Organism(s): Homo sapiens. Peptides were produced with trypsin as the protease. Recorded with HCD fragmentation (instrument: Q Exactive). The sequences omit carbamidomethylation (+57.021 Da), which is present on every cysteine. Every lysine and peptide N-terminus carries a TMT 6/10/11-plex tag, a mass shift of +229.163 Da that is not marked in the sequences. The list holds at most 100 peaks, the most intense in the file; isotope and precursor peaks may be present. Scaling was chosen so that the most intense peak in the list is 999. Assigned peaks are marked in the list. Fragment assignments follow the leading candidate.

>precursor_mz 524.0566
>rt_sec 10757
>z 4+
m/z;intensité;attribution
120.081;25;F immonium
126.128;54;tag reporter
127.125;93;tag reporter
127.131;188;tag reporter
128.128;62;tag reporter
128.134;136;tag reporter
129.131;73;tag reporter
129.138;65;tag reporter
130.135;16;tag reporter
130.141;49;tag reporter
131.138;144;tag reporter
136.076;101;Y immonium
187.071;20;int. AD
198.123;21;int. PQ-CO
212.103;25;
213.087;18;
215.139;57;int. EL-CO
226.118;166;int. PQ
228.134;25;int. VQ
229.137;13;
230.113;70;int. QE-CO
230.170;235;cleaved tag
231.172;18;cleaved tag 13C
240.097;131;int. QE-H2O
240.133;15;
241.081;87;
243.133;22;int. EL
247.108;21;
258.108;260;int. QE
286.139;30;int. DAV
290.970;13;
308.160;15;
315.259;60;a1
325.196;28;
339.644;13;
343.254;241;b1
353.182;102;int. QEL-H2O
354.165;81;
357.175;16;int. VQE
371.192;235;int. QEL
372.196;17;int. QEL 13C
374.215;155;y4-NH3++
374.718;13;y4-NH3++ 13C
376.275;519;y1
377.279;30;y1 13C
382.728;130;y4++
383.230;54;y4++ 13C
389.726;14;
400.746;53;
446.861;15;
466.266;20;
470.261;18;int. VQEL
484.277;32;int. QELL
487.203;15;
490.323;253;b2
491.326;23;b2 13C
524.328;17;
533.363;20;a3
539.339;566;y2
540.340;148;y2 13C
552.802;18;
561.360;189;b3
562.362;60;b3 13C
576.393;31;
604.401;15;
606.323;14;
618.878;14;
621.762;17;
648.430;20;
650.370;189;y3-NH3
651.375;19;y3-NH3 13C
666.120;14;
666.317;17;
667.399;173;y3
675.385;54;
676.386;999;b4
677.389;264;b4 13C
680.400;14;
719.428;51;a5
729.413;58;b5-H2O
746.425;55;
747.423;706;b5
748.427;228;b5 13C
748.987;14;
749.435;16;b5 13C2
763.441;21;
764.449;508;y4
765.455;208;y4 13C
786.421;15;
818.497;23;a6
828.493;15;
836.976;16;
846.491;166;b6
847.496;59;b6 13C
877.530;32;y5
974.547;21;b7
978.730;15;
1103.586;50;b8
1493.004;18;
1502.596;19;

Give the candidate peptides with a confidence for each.
LFADAVQELLPQYK
Probability: 0.99
Other candidates: none